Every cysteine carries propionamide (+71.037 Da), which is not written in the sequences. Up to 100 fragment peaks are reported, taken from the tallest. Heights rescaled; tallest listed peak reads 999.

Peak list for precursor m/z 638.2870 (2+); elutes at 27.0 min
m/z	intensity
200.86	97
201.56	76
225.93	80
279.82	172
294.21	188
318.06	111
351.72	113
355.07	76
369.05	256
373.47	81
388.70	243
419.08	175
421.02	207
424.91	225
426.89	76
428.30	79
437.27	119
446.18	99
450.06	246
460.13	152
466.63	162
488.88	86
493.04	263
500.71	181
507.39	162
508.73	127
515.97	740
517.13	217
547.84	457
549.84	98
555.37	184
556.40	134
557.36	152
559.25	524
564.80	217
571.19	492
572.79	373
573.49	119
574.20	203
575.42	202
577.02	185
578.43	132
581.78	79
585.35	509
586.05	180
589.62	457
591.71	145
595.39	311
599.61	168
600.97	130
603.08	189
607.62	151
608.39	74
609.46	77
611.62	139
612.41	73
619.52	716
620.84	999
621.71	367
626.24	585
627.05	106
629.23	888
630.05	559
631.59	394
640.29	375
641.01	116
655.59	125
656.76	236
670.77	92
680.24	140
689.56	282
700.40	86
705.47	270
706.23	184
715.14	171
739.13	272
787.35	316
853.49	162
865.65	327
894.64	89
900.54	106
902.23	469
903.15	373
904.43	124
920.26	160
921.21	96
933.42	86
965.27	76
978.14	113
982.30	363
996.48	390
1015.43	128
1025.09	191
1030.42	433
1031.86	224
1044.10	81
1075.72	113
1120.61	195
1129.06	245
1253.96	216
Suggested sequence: MNKDSEYNFK
Confidence: very strong, 99%
PTMs: none | Molecular formula: C55H82N14O19S | Precursor mass error: -0.5 ppm | Source protein: Uncharacterized protein (Defa_18880, A0ABQ0E9G7) | Residues: 69-78 | Order not fixed by the main ion series: Y7-N8, F9-K10
Peak labels: 294.21 -> y2 +FK; 571.19 -> y4 +YN; 700.40 -> y5 +E; 787.35 -> y6 +S; 902.23 -> y7 +D; 1030.42 -> y8 +K; 515.97 -> y8 2+; 572.79 -> y9 2+ +N; 982.30 -> b8; 965.27 -> b8-NH3; 629.23 -> parent-H2O 2+

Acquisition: organism=Desulfovibrio falkowii. Cell pellets sonicated; 10 µg protein on C18 Empore stage-tip, DTT reduction, alkylation, on-tip trypsin digestion; nanoLC (Magic C18AQ) with LTQ-Orbitrap XL, label-free. Conditions of this sample: strain: G11 (DSM 7057); material: cells; medium: heterotrophic (acetate/H2/CO2/sulphate); time: late exponential phase. The protease used was trypsin. Fragmentation used: CID. Fragment masses are of low resolution, good to about 0.5 m/z.